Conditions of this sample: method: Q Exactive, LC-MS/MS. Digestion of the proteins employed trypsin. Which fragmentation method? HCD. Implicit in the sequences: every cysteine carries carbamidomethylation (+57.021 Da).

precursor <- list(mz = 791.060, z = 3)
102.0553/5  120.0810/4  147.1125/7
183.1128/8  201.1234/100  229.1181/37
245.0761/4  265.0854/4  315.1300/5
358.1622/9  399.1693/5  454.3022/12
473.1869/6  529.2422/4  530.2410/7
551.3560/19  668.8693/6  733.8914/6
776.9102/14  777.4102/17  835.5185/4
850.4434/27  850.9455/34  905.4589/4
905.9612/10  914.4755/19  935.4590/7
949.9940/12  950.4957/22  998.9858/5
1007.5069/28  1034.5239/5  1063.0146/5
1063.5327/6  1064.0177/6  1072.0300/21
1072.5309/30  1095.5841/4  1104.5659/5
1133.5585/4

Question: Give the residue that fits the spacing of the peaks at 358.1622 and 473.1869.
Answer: They sit 115.0247 apart, and that matches asparagine (N) with deamidation (residue mass 115.0269).

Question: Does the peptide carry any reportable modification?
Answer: Yes, record deamidation on N4.

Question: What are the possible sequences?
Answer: DLEN(deam)AQFSEIQMERQPPPLK (near certain, 99%)

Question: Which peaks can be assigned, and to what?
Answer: [(102.0553, "E immonium"), (120.0810, "F immonium"), (147.1125, "y1"), (201.1234, "a2"), (229.1181, "b2"), (245.0761, "int(EN(deam))"), (315.1300, "int(N(deam)AQ)"), (358.1622, "b3"), (454.3022, "y4"), (473.1869, "b4"), (551.3560, "y5"), (668.8693, "y11^2"), (776.9102, "y13^2"), (777.4102, "y13^2+i"), (835.5185, "y7"), (850.4434, "y14^2"), (850.9455, "y14^2+i"), (905.4589, "y15-H2O^2"), (905.9612, "y15-NH3^2"), (914.4755, "y15^2"), (949.9940, "y16^2"), (950.4957, "y16^2+i"), (998.9858, "y17-NH3^2"), (1007.5069, "y17^2"), (1063.0146, "y18-H2O^2"), (1072.0300, "y18^2"), (1072.5309, "y18^2+i"), (1095.5841, "y9")]

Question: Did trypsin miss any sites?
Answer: The count is 1, after R14.